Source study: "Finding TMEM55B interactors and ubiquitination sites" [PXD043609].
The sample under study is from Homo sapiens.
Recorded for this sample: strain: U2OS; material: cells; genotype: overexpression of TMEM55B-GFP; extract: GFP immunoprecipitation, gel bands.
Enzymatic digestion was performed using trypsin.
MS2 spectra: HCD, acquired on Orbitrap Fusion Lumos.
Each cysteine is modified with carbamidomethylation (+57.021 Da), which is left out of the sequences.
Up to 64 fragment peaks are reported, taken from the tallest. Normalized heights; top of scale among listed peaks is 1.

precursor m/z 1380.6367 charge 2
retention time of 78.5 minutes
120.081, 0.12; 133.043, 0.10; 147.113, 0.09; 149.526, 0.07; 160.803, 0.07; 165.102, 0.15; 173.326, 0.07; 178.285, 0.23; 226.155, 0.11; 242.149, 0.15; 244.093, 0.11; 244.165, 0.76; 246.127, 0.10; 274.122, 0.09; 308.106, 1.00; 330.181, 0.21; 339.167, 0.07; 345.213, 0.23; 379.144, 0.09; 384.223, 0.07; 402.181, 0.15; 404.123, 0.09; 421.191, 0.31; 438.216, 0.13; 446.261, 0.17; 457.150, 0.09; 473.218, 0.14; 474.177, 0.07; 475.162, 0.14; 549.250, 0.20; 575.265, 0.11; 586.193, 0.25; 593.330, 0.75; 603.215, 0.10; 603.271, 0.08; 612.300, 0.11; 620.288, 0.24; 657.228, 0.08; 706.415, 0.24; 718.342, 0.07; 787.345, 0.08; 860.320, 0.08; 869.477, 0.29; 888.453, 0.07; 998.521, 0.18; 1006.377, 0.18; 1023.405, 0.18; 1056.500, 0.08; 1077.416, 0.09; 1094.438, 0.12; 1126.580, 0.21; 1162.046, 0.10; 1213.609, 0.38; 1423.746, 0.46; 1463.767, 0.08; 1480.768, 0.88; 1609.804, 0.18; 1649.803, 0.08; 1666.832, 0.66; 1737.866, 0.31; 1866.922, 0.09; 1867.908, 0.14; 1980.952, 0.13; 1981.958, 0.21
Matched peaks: 120.081: F immonium | 133.043: C(cam) immonium | 147.113: y1 | 226.155: y2-18 | 242.149: int. IQ | 244.093: int. NE | 244.165: y2 | 246.127: int. CI-28 | 274.122: int. CI | 308.106: b2 | 345.213: y3 | 402.181: int. CIQ | 404.123: int. CNE | 421.191: b3 | 446.261: y4 | 473.218: int. CIQA | 474.177: int. QACN | 475.162: int. ACNE | 549.250: b4 | 593.330: y5 | 620.288: b5 | 706.415: y6 | 718.342: int. PLSQEY | 869.477: y7 | 998.521: y8 | 1006.377: b8-17 | 1023.405: b8 | 1077.416: b9-17 | 1094.438: b9 | 1126.580: y9 | 1213.609: y10 | 1423.746: y12 | 1480.768: y13 | 1609.804: y14 | 1649.803: y15-17 | 1666.832: y15 | 1737.866: y16 | 1866.922: y17 | 1980.952: y18 | 1981.958: y18 iso1
Potential peptides:
  FCIQACNEAGEGPLSQEYIFTTPK - very high, 99%
Modified residues: only the fixed ones
Theoretical neutral mass: 2759.2571 Da
Precursor error: +0.6 ppm
Observed mass: 2759.259 Da
Residues the ladder does not order: F1-C2, P13-L14